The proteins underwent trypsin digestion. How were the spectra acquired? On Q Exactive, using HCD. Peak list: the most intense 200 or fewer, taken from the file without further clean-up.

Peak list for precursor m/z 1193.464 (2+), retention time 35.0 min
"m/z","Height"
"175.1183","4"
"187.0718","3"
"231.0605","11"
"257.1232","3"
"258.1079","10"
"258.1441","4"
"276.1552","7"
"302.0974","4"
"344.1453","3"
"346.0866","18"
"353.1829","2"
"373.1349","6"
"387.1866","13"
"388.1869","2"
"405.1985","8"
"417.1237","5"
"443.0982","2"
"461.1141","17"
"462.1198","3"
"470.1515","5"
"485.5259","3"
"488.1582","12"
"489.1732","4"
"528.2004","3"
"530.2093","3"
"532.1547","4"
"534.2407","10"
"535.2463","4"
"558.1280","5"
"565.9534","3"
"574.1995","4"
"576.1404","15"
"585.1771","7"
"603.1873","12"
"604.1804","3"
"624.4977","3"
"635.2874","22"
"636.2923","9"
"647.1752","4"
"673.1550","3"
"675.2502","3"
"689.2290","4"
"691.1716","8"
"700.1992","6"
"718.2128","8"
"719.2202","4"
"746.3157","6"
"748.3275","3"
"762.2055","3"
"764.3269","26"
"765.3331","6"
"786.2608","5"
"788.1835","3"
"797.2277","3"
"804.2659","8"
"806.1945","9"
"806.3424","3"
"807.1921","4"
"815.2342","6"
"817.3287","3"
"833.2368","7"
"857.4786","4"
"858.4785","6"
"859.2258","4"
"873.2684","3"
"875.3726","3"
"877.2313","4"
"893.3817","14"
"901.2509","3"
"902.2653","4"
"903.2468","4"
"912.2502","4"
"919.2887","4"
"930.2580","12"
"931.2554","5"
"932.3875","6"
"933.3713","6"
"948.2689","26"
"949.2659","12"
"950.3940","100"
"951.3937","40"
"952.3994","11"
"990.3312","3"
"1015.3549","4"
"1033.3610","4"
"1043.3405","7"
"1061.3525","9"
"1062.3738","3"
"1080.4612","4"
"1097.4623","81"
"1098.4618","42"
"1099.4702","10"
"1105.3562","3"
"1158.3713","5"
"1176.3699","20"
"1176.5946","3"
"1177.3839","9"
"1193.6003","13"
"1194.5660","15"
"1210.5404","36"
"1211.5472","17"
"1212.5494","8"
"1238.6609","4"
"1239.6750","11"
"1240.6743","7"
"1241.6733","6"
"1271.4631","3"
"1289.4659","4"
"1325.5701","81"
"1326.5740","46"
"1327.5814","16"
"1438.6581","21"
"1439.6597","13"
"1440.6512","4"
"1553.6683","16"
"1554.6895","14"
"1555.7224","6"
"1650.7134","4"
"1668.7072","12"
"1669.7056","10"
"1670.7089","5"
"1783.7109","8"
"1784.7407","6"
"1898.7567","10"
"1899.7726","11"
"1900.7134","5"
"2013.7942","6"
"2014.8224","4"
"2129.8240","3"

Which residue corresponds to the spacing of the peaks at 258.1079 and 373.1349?
Peak-to-peak difference 115.0270; matches aspartate (D), residue mass 115.0269.

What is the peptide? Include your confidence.
1. AADDDDDDDIDLFGEETEEEK	99%

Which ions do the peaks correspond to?
internal-AD 187.07, internal-DD 231.06, b3+ 258.11, y2-H2O+ 258.14, y2+ 276.16, internal-ADD 302.10, internal-DDI 344.15, internal-DDD 346.09, b4+ 373.13, y3-H2O+ 387.19, y3-H2O+ M+1 388.19, y3+ 405.20, internal-ADDD 417.12, internal-DDDD 461.11, internal-DDDD M+1 462.12, b5-H2O+ 470.15, b5+ 488.16, y4+ 534.24, y4+ M+1 535.25, b6-H2O+ 585.18, b6+ 603.19, y5+ 635.29, y5+ M+1 636.29, b7-H2O+ 700.20, b7+ 718.21, b7+ M+1 719.22, y6-H2O+ 746.32, y6+ 764.33, y6+ M+1 765.33, b8-H2O+ 815.23, b8+ 833.24, y7-H2O+ 875.37, y7+ 893.38, b9-H2O+ 930.26, b9-H2O+ M+1 931.26, y8-H2O+ 932.39, y8-NH3+ 933.37, b9+ 948.27, b9+ M+1 949.27, y8+ 950.39, y8+ M+1 951.39, y8+ M+2 952.40, a10+ 1033.36, b10-H2O+ 1043.34, b10+ 1061.35, y9+ 1097.46, y9+ M+1 1098.46, y9+ M+2 1099.47, b11-H2O+ 1158.37, b11+ 1176.37, y10+ 1210.54, y10+ M+1 1211.55, y10+ M+2 1212.55, b12-H2O+ 1271.46, b12+ 1289.47, y11+ 1325.57, y11+ M+1 1326.57, y11+ M+2 1327.58, y12+ 1438.66, y12+ M+1 1439.66, y12+ M+2 1440.65, y13+ 1553.67, y14-H2O+ 1650.71, y14+ 1668.71, y14+ M+1 1669.71, y14+ M+2 1670.71, y16+ 1898.76, y16+ M+1 1899.77, y17+ 2013.79

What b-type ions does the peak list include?
b3, b4, b5, b6, b7, b8, b9, b10, b11 and b12.

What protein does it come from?
Elongation factor 1-beta-like (LOC104246112, A0A1U7YAL9, Nicotiana sylvestris), residues 97 to 117 (shared; other genes: 1).